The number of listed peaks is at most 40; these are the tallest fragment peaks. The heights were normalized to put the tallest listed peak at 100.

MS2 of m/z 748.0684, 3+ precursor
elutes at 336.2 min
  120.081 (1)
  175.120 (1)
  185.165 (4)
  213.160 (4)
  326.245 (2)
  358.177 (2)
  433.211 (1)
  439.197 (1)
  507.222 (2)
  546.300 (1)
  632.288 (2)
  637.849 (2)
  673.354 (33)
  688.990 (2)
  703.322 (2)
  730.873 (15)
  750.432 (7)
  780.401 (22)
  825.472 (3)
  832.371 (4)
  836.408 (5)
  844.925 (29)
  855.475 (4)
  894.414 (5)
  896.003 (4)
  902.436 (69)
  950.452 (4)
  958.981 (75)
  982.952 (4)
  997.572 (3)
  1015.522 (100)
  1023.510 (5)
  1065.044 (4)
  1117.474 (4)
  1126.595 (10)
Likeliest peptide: IVILDEVDAMTEAAQQALRR [90%]
Modified residues: none
Monoisotopic mass: 2241.1787 Da
Cleavages seen: 8 of 19
Measured neutral mass: 2241.183 Da
Order taken from the database: I1-V2, A9-R19
Interpreted peaks: {"y1": 175.120, "a2": 185.165, "b2": 213.160, "b3": 326.245, "y12^2+": 673.354, "y13^2+": 730.873, "y14^2+": 780.401, "y7-NH3": 825.472, "y15-NH3^2+": 836.408, "y15^2+": 844.925, "y16^2+": 902.436, "y17^2+": 958.981, "y18^2+": 1015.522, "y10-NH3": 1126.595}

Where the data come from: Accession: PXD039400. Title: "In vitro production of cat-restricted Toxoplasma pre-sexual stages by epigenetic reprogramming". The study covers Homo sapiens and Toxoplasma gondii RH. Recorded for this sample: strain: RH AP2XII-1 mAID / AP2XI-2 mAID; material: infected human foreskin fibroblast cells; genotype: AP2XII-1 and AP2XI-2 conditional double knockdown (auxin-inducible degron); treatment: indole-3-acetic acid (AP2 depletion); time: 48 h; medium: DMEM with 10% fetal bovine serum. Digestion protease: trypsin. Tandem mass spectra were obtained on Q Exactive HF.